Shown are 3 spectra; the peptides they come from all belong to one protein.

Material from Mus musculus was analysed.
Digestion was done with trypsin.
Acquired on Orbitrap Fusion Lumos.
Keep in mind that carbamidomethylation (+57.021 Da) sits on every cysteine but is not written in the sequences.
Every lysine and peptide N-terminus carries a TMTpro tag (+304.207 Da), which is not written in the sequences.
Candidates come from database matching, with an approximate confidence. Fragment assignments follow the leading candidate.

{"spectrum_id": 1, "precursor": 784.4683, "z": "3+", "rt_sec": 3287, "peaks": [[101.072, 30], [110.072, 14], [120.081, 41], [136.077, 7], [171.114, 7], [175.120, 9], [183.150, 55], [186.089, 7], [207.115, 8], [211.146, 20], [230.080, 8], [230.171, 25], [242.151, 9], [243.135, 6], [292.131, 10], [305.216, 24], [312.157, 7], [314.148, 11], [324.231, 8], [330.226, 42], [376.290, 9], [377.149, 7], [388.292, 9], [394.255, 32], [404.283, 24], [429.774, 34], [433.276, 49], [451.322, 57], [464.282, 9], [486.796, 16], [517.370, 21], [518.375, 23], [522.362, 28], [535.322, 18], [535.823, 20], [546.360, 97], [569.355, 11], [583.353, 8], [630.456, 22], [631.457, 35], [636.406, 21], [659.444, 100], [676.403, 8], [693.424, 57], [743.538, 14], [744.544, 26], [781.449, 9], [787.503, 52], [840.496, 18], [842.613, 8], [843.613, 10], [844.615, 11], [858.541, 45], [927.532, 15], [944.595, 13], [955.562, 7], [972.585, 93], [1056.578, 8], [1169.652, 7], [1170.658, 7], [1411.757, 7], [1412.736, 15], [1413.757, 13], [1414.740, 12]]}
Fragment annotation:
451.322 y1 +K
522.362 y2 +A
636.406 y3 +N
693.424 y4 +G
840.496 y5 +F
927.532 y6 +S
1056.578 y7 +E
1169.652 y8 +L
433.276 b1 +Q
546.360 b2 +L
659.444 b3 +L
787.503 b4 +Q
858.541 b5 +A
972.585 b6 +N
676.403 y4-NH3
955.562 b6-NH3
631.457 a3
944.595 a6
183.150 internal PI-CO
186.089 internal AN
211.146 internal PI
242.151 internal LQ
243.135 internal LE
292.131 internal SFG
314.148 internal QAN
324.231 internal PIL
101.072 Imm-Q
120.081 Imm-F
305.216 intact tag
1170.658 y8 M+1
Proposed sequence: QLLQANPILESFGNAK
Conf.: probable
Other contenders: none found

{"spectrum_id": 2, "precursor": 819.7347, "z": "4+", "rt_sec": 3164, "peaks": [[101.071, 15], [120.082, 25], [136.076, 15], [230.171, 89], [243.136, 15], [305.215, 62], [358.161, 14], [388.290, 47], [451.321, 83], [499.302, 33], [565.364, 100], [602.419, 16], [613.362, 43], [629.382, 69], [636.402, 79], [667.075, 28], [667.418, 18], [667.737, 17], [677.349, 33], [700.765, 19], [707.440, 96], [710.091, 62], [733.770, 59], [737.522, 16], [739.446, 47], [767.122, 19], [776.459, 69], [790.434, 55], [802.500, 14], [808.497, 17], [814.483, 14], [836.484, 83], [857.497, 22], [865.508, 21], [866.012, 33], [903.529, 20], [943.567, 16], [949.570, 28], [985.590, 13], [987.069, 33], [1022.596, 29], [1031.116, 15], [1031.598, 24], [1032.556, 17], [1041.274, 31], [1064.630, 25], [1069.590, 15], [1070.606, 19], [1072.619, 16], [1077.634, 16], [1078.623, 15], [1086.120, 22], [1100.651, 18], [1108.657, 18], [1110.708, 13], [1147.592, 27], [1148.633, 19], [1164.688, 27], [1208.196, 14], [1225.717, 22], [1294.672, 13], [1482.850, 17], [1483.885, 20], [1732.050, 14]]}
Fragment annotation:
451.321 y1 +K
565.364 y2 +N
636.402 y3 +A
707.440 y4 +A
836.484 y5 +E
949.570 y6 +I
1077.634 y7 +Q
737.522 b1 +K
499.302 b3²⁺ +ME
1225.717 b5 +ID
613.362 b5²⁺
943.567 b8²⁺ +LKD
629.382 b8³⁺
667.075 b9³⁺ +L
1064.630 b10²⁺ +E
710.091 b10³⁺
733.770 b11³⁺ +A
776.459 b12³⁺ +Q
243.136 internal EI
358.161 internal EID
101.071 Imm-Q
305.215 intact tag
Proposed sequence: KMEIDLKDLEAQIEAANK
Conf.: confident
Other contenders: none found

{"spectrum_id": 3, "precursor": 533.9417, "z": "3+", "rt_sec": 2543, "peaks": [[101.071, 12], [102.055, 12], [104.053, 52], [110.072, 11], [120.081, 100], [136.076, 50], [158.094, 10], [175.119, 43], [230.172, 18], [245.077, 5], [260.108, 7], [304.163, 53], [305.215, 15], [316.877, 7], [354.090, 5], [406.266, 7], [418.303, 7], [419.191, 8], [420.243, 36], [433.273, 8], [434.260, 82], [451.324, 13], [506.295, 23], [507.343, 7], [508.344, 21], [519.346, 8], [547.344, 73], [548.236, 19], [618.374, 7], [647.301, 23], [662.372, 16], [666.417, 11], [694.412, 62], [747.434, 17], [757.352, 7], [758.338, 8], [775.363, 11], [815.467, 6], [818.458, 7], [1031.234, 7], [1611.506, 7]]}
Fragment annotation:
175.119 y1 +R
304.163 y2 +E
419.191 y3 +D
548.236 y4 +E
647.301 y5 +V
775.363 y6 +Q
434.260 b1 +E
547.344 b2 +I
694.412 b3 +F
158.094 y1-NH3
757.352 y6-H2O
758.338 y6-NH3
406.266 a1
519.346 a2
666.417 a3
245.077 internal ED
260.108 internal MQ
101.071 Imm-Q
102.055 Imm-E
104.053 Imm-M
120.081 Imm-F
305.215 intact tag
Proposed sequence: EIFMQVEDER
Conf.: confident
Other contenders: none found

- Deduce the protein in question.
  Myosin-10 (Myh10, Q61879).